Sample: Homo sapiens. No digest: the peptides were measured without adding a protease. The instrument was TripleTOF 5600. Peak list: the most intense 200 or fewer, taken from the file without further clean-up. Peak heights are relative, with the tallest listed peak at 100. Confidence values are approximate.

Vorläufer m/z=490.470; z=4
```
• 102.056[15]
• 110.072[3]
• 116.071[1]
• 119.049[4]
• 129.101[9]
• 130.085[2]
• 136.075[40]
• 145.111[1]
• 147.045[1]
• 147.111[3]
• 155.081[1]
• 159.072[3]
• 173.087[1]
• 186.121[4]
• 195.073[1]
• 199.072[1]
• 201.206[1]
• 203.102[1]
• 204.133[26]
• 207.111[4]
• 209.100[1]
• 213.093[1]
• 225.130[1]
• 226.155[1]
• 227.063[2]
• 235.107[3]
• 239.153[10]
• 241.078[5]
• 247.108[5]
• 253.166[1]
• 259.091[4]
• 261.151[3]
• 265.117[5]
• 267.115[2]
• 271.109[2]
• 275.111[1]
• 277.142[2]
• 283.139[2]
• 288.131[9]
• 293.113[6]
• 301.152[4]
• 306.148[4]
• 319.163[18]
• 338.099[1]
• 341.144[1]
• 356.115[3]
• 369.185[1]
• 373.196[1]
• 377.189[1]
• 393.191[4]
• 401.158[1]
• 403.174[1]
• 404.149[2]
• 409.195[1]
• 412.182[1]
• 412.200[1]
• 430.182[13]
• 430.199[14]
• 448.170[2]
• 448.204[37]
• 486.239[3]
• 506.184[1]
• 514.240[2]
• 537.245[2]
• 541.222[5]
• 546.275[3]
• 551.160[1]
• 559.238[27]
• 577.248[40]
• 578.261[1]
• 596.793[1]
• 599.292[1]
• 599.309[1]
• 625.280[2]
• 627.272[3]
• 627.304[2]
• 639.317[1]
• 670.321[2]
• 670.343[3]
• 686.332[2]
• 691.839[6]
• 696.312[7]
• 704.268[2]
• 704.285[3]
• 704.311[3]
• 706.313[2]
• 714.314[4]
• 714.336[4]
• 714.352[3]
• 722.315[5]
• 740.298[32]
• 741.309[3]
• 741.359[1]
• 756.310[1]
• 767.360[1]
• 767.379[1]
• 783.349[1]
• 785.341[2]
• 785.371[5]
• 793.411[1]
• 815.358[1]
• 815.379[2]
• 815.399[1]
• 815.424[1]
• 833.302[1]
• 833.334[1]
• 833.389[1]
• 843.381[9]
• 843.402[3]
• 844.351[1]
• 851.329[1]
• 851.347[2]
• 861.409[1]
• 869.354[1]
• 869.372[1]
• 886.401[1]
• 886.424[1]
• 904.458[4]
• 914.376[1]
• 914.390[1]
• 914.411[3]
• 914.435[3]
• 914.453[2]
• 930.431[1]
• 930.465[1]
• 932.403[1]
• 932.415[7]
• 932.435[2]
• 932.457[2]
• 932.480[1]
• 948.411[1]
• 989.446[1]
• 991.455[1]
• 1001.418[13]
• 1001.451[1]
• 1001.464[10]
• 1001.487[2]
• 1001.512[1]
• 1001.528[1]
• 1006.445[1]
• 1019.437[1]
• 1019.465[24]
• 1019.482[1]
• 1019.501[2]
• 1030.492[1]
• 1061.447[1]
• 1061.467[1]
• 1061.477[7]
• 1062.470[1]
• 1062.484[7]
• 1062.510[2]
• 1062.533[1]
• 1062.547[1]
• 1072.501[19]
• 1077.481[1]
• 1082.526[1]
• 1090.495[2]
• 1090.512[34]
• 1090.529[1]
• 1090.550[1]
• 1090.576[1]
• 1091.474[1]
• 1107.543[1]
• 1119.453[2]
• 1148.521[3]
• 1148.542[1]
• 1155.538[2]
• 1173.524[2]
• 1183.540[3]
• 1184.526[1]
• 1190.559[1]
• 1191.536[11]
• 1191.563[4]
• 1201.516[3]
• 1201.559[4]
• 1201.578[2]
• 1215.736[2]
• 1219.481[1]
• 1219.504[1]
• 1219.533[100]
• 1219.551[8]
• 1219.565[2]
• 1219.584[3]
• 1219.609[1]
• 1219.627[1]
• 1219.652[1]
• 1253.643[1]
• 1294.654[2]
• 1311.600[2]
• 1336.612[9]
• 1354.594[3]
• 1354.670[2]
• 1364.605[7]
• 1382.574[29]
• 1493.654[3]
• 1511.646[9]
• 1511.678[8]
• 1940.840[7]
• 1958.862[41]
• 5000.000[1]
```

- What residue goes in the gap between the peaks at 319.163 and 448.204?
  Peak-to-peak difference 129.041; matches glutamate (E), residue mass 129.043.

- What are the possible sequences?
  - GTFAHRDFSAEYEEDGK, very strong, 99%

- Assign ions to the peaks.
  102.056 imm E; 110.072 imm H; 129.101 y1-H2O; 130.085 y1-NH3; 136.075 imm Y; 147.111 y1; 159.072 b2; 186.121 y2-H2O; 204.133 y2; 207.111 internal FS-CO; 209.100 internal AH; 235.107 internal FS; 241.078 internal EE-H2O; 259.091 internal EE; 265.117 internal EY-CO; 288.131 b3-H2O; 293.113 internal EY; 301.152 y3-H2O; 306.148 b3; 319.163 y3; 377.189 b4; 393.191 b7²⁺; 409.195 internal HRD; 430.199 y4-H2O; 448.204 y4; 486.239 a5; 514.240 b5; 537.245 b10-NH3²⁺; 559.238 y5-H2O; 577.248 y5; 578.261 y5 M+1; 670.343 b6; 714.314 y12-H2O²⁺; 722.315 y6-H2O; 740.298 y6; 741.309 y6 M+1; 756.310 b13²⁺; 767.360 b7-H2O; 783.349 y13-NH3²⁺; 785.371 b7; 851.347 y7-H2O; 869.354 y7; 914.435 b8-H2O; 932.457 b8; 1001.464 b9-H2O; 1019.465 b9; 1062.510 a10; 1072.501 b10-H2O; 1090.512 b10; 1191.563 a11; 1201.559 b11-H2O; 1219.551 b11; 1364.605 b12-H2O; 1382.574 b12; 1493.654 b13-H2O; 1511.646 b13; 1958.862 prec

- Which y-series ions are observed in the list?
  y1, y2, y3, y4, y5, y6 and y7.

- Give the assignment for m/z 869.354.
  At m/z 869.354: y7, corresponding to the last 7 residues (EYEEDGK), charge 1+.

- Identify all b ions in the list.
  b2, b3, b4, b5, b6, b7, b8, b9, b10, b11, b12 and b13.

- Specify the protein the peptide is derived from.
  Apolipoprotein B-100 (APOB, P04114), residues 3947 to 3963.